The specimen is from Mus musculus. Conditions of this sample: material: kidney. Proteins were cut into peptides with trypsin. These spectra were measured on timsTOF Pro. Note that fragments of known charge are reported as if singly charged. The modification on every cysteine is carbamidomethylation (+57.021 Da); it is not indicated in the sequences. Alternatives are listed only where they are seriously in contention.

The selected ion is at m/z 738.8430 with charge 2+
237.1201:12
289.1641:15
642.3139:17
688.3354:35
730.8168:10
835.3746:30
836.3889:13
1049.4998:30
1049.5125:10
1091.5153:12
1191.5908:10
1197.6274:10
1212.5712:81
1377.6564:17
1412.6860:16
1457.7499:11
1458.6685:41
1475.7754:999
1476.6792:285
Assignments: 1476.6792 -> precursor, 1212.5712 -> y(9), 688.3354 -> y(6), 835.3746 -> y(7), 1049.4998 -> y(8), 642.3139 -> b(4), 289.1641 -> y(2), 237.1201 -> a(2)
Best candidate: TYYK(+86.04)M(+15.99)GNLDNR
Certainty: 40%